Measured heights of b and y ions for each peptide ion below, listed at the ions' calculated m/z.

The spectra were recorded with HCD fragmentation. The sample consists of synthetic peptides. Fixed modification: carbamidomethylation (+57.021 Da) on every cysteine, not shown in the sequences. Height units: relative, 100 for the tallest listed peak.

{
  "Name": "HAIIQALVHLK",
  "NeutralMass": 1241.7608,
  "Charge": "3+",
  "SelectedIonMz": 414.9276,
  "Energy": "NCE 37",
  "mzs": [147.113, 199.132, 209.103, 218.139, 248.666, 260.197, 322.187, 397.256, 435.271, 496.324, 563.330, 609.408, 634.367, 680.445],
  "intensities": [12, 2, 100, 1, 2, 17, 94, 38, 48, 19, 10, 9, 8, 10],
  "label": ["y1", "y3 2+", "b2", "b4 2+", "y4 2+", "y2", "b3", "y3", "b4", "y4", "b5", "y5", "b6", "y6"]
}

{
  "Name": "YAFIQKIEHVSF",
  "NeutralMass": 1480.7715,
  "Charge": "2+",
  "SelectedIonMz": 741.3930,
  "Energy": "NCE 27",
  "mzs": [166.086, 235.108, 253.118, 352.187, 382.176, 489.246, 494.267, 495.260, 550.809, 565.803, 615.338, 618.288, 623.319, 624.343, 658.854, 659.861, 731.372, 751.414, 859.467, 864.498, 987.526, 993.540, 1100.610, 1130.599, 1229.668, 1247.678],
  "intensities": [5, 48, 16, 8, 58, 17, 6, 13, 8, 100, 69, 6, 8, 50, 51, 16, 12, 5, 20, 11, 28, 19, 18, 19, 6, 9],
  "label": ["y1", "b2", "y2", "y3", "b3", "y4", "y8 2+", "b4", "y9 2+", "b9 2+", "b10 2+", "y5", "b5", "y10 2+", "b11 2+", "y11 2+", "y6", "b6", "y7", "b7", "y8", "b8", "y9", "b9", "b10", "y10"]
}

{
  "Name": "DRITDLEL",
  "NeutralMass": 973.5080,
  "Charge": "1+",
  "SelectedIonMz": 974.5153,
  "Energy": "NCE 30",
  "mzs": [272.135, 385.219, 486.267, 601.294, 714.378, 843.421, 859.488],
  "intensities": [9, 5, 13, 100, 9, 29, 62],
  "label": ["b2", "b3", "b4", "b5", "b6", "b7", "y7"]
}

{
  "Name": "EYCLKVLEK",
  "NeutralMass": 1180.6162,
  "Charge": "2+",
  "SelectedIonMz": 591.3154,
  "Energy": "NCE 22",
  "mzs": [147.113, 276.155, 293.113, 389.239, 445.262, 453.144, 488.308, 526.794, 566.228, 616.403, 729.487, 793.391, 889.518, 906.475, 1035.518],
  "intensities": [42, 28, 25, 18, 59, 28, 32, 100, 14, 43, 37, 14, 80, 22, 42],
  "label": ["y1", "y2", "b2", "y3", "y7 2+", "b3", "y4", "y8 2+", "b4", "y5", "y6", "b6", "y7", "b7", "b8"]
}

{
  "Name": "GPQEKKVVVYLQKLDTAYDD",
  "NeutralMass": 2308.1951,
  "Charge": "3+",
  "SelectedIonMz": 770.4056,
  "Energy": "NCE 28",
  "mzs": [134.045, 155.081, 249.072, 283.140, 384.224, 412.135, 412.183, 433.758, 483.293, 540.278, 564.824, 584.220, 621.366, 668.373, 685.396, 749.443, 767.441, 805.985, 863.499, 866.509, 914.022, 949.541, 965.578, 1031.073, 1068.484, 1088.586, 1128.641, 1181.568, 1241.725, 1344.632, 1369.784],
  "intensities": [25, 9, 87, 6, 4, 30, 9, 19, 32, 6, 26, 6, 25, 9, 15, 15, 17, 13, 30, 23, 15, 100, 25, 53, 17, 11, 11, 15, 8, 11, 6],
  "label": ["y1", "b2", "y2", "b3", "b7 2+", "y3", "b4", "b8 2+", "b9 2+", "b5", "b10 2+", "y5", "b11 2+", "b6", "b12 2+", "b13 2+", "b7", "b14 2+", "b15 2+", "b8", "b16 2+", "b17 2+", "b9", "b18 2+", "y9", "b19 2+", "b10", "y10", "b11", "y11", "b12"]
}